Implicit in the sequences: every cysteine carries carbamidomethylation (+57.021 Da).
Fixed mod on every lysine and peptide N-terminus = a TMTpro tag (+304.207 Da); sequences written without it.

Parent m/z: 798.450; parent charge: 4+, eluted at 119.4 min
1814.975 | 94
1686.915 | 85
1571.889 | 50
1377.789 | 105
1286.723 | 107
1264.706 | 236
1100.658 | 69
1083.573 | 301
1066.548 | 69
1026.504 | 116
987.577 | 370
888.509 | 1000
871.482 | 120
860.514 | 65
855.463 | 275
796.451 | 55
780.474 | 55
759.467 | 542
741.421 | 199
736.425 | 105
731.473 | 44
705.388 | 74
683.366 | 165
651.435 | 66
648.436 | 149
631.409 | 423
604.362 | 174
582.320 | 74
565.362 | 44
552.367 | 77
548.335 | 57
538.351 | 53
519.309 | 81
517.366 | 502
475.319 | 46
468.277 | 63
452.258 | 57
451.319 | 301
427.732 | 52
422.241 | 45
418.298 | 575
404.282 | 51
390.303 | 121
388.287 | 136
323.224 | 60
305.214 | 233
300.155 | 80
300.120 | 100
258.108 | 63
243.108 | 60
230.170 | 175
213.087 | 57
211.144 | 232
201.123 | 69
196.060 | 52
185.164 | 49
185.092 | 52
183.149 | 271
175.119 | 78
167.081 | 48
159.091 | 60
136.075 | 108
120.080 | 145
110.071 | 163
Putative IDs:
- YNTIDDLKDQIVDLTVGNNK 90%
Theoretical neutral mass: 3189.7703 Da | Explained intensity: 16% | Bonds covered: 11 of 19 | Protein: Keratin, type I cytoskeletal 9 (KRT9, P35527) | Species: Homo sapiens | Measured neutral mass: 3189.771 Da | Peptide ends: one end was not made by the enzyme | Residues whose order the peaks leave open: L7-K8, I11-V16, G17-N18
Peak labels: 136.08 (Imm-Y), 305.21 (whole tag), 451.32 (y1), 468.28 (b1), 548.34 (y2-NH3), 565.36 (y2), 582.32 (b2), 683.37 (b3), 736.43 (y4), 796.45 (b4), 1026.50 (b6), 1571.89 (b8), 1686.92 (b9), 1814.98 (b10)

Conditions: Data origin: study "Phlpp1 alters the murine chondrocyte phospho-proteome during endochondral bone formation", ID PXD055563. The sample was taken from Mus musculus. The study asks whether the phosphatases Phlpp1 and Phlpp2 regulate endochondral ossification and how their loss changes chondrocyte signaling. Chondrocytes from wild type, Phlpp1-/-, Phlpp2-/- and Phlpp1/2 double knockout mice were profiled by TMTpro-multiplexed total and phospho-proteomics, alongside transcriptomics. The proteins underwent trypsin digestion. Instrument for these spectra: Orbitrap Fusion Lumos.